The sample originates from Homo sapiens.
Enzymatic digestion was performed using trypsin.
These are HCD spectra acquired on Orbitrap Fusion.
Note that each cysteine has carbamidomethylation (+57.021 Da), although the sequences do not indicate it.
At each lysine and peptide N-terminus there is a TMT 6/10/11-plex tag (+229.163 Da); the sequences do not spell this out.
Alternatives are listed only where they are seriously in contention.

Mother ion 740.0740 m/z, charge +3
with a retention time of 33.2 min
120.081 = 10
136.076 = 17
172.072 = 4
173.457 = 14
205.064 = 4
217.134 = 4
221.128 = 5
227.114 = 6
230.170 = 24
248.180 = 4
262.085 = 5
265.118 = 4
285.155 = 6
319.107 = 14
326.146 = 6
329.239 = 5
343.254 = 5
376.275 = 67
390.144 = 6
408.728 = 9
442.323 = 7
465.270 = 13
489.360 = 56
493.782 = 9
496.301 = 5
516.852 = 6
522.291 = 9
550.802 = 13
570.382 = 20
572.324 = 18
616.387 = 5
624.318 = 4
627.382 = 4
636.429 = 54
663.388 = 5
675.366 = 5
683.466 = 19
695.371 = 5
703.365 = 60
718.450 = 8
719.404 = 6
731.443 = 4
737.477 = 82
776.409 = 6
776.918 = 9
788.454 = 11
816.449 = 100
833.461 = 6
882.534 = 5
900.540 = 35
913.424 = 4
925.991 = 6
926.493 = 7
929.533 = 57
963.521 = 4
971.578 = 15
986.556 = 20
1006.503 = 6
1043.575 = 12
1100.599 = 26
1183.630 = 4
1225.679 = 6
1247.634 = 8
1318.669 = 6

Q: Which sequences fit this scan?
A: VNEMIIGGGM(ox)AYTFLK
Conf.: near certain

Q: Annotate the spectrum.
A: immonium F = 120.081; immonium Y = 136.076; GGG internal = 172.072; GM(ox) internal = 205.064; intact tag = 230.170; GGM(ox) internal = 262.085; YT internal = 265.118; IGGG internal = 285.155; GGGM(ox) internal = 319.107; b1+ = 329.239; y1+ = 376.275; y2+ = 489.360; y7-H2O++ = 550.802; b3+ = 572.324; y3+ = 636.429; a4+ = 675.366; b4+ = 703.365; y4+ = 737.477; a5+ = 788.454; b5+ = 816.449; y5-H2O+ = 882.534; y5+ = 900.540; b6+ = 929.533; y6+ = 971.578; b7+ = 986.556; b8+ = 1043.575; b9+ = 1100.599; b10-CH4SO+ = 1183.630; y10-CH4SO+ = 1225.679; b10+ = 1247.634; b11+ = 1318.669

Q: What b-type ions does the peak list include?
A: b1, b3, b4, b5, b6, b7, b8, b9, b10 and b11.